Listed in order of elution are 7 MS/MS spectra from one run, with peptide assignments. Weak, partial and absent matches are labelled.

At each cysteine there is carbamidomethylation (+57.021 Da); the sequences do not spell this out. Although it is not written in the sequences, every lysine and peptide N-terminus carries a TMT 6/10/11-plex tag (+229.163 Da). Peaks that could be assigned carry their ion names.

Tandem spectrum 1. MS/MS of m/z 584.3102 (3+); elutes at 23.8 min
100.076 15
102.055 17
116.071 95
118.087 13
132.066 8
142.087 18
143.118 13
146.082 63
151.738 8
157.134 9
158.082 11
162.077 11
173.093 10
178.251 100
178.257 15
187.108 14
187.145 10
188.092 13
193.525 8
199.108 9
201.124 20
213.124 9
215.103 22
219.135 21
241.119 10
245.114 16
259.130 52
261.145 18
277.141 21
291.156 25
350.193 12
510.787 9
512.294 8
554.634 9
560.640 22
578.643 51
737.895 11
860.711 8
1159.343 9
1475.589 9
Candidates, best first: no confident match

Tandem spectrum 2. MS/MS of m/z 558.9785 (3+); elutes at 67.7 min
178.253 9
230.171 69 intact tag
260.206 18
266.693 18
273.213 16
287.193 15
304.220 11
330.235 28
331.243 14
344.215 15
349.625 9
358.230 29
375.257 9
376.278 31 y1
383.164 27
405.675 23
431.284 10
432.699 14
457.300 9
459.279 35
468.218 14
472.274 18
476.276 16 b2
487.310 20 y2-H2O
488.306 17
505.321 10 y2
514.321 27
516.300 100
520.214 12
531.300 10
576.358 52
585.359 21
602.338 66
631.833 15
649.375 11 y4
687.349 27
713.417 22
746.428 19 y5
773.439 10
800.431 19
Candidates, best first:
  M[Oxidation]VPQEVPGSEK - medium

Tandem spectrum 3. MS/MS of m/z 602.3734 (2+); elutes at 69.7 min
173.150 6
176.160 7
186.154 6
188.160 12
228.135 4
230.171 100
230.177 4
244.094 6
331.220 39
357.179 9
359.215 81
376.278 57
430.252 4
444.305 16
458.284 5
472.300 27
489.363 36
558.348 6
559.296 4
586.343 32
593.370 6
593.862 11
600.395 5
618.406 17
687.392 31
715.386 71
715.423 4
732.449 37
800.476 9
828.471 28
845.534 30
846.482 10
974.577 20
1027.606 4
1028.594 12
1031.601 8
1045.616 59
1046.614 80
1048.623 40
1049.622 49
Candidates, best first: no confident match

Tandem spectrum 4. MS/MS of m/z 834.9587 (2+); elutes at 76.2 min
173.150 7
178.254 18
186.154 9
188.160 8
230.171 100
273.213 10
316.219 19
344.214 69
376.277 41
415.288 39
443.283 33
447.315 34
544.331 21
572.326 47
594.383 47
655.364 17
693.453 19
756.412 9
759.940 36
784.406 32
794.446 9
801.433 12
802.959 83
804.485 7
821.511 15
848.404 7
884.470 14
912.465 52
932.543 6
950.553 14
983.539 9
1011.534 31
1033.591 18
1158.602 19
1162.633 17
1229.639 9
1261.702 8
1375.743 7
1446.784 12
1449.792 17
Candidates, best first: no confident match

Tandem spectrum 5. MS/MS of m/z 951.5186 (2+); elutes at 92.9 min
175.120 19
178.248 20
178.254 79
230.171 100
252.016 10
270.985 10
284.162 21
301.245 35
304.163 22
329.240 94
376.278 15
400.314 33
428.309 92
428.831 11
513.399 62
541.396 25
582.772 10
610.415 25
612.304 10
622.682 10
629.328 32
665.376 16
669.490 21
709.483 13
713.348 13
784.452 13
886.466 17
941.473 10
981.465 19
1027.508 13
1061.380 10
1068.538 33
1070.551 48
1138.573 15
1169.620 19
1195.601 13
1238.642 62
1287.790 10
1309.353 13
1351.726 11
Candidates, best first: none found

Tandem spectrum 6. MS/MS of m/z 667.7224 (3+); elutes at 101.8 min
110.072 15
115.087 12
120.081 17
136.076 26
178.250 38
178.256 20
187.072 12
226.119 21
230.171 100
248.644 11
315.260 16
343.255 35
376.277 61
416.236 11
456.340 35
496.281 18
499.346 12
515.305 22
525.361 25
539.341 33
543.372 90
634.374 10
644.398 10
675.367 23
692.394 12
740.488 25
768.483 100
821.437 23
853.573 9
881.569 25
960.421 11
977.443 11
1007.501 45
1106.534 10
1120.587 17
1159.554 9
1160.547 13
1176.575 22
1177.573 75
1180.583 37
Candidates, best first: none found

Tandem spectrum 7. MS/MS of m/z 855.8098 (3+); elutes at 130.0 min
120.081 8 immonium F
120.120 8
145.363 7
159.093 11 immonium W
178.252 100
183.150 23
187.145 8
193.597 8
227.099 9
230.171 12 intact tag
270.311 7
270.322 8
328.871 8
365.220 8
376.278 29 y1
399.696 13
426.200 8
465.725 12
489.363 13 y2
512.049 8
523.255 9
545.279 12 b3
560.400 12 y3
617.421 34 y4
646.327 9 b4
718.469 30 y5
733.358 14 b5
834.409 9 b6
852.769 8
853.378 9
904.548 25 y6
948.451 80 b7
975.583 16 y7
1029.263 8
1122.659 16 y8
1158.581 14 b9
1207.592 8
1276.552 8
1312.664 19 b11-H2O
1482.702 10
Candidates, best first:
  GEETSTNPIATIFAWTGALK - high
Molecular formula: C111[13C]8H187N25[15N]2O35; Error: +7.2 ppm; Intensity explained: 55%; Bonds covered: 14 of 19

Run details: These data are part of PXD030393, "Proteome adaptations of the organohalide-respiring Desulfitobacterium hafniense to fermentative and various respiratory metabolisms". The material is from Desulfitobacterium hafniense DCB-2. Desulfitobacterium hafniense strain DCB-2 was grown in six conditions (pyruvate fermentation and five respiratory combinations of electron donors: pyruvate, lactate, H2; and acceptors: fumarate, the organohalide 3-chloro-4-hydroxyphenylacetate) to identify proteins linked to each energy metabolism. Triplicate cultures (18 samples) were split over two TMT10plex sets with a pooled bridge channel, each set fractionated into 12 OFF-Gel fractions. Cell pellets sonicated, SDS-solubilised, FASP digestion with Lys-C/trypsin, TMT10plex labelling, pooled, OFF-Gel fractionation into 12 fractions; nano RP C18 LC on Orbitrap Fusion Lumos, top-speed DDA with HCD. The sample: strain: DCB-2; material: cells; extract: OFF-Gel peptide fraction; fraction: 02. The digestion used trypsin. Which instrument and fragmentation? Orbitrap Fusion Lumos and HCD.